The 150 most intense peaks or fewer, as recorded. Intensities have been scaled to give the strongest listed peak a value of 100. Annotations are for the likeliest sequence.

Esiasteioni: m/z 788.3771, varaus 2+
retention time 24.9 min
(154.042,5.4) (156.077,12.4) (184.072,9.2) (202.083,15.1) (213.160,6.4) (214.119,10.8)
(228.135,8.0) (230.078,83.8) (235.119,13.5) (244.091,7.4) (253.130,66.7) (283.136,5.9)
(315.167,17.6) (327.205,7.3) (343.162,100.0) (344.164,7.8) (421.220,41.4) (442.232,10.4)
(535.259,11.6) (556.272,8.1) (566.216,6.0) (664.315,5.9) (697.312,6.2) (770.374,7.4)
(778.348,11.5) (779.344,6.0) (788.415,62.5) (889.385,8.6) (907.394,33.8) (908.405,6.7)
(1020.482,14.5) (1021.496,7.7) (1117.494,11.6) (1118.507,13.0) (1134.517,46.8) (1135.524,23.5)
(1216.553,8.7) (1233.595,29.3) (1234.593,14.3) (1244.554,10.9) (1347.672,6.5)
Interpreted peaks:
* 156.077 = y1 +H
* 253.130 = y2 +P
* 421.220 = y4 +PA
* 535.259 = y5 +N
* 664.315 = y6 +E
* 778.348 = y7 +N
* 907.394 = y8 +E
* 1020.482 = y9 +I
* 1134.517 = y10 +N
* 1233.595 = y11 +V
* 230.078 = b2 +ND
* 343.162 = b3 +I
* 442.232 = b4 +V
* 556.272 = b5 +N
* 235.119 = y2-H2O
* 889.385 = y8-H2O
* 1117.494 = y10-NH3
* 1216.553 = y11-NH3
* 202.083 = a2
* 315.167 = a3
* 213.160 = internal IV
* 214.119 = internal VN
* 228.135 = internal NI
* 244.091 = internal EN
* 327.205 = internal IVN
* 344.164 = b3 isotope
* 779.344 = y7 isotope
* 908.405 = y8 isotope
* 1135.524 = y10 isotope
* 1234.593 = y11 isotope
Candidate peptides:
- NDIVNIENENPAPH (prob. 0.99)
Theoretical neutral mass: 1574.7325 Da; Matched intensity: 82%; Cleavages seen: 11 of 13; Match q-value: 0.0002; Peptide ends: one end was not made by the enzyme; Residues whose order the peaks leave open: N1-D2, P11-A12

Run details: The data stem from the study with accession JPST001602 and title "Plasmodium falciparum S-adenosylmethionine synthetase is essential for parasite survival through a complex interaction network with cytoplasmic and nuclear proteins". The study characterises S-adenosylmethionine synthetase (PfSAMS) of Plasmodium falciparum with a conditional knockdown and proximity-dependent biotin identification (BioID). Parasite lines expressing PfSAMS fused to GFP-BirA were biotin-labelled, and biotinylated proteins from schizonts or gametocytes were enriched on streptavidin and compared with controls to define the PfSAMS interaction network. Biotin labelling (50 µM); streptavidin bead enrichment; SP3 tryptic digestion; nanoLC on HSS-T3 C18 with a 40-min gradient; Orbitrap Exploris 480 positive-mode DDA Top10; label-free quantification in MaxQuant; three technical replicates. Recorded for this sample: organism: Plasmodium falciparum; strain: NF54; extract: streptavidin pull-down of biotinylated proteins; method: nanoLC-MS/MS Orbitrap Exploris 480 DDA positive mode. The proteins were cleaved with trypsin. How were the ions fragmented? By HCD.